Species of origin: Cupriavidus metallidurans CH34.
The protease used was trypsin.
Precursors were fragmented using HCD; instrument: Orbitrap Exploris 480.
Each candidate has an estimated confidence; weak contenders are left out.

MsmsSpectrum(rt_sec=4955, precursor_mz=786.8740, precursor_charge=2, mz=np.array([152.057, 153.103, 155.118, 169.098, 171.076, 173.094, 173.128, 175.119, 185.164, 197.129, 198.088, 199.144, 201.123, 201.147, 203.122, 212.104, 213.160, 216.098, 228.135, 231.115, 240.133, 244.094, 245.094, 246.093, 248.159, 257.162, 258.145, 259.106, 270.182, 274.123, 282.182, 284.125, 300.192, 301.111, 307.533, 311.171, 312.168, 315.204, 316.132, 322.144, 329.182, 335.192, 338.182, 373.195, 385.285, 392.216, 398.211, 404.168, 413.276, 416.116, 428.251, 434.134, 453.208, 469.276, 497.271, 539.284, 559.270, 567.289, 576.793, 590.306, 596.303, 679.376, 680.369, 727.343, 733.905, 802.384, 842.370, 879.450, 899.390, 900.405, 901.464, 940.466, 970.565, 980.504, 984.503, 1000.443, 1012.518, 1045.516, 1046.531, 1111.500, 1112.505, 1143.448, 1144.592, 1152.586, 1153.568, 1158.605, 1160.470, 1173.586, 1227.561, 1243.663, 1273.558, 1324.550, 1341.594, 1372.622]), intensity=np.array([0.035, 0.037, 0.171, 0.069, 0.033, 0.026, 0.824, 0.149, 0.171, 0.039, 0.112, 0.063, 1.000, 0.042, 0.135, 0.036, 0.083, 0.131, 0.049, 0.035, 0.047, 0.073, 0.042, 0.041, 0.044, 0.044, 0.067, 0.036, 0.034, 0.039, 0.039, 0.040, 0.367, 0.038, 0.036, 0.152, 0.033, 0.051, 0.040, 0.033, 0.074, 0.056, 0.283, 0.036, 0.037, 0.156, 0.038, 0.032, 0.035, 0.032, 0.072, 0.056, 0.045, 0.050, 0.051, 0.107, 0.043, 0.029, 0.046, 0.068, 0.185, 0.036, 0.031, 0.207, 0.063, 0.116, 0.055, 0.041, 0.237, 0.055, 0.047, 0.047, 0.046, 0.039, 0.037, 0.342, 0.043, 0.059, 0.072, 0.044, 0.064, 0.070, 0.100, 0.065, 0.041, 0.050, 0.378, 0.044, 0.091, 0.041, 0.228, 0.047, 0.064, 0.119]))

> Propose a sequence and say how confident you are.
TVVLC[+57.0215]TGDMGFGSTK (99%)

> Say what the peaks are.
173.128 (a2), 185.164 (VL-CO internal), 199.144 (VV internal), 201.123 (b2), 213.160 (VL internal), 248.159 (y2), 274.123 (LC[+57.0215] internal), 282.182 (b3-H2O), 300.192 (b3), 335.192 (y3), 392.216 (y4), 413.276 (b4), 434.134 (C[+57.0215]TGD internal), 539.284 (y5), 596.303 (y6), 727.343 (y7), 842.370 (y8), 899.390 (y9), 1000.443 (y10), 1143.448 (y11-NH3), 1160.470 (y11), 1273.558 (y12), 1372.622 (y13)

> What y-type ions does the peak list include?
y2, y3, y4, y5, y6, y7, y8, y9, y10, y11, y12 and y13.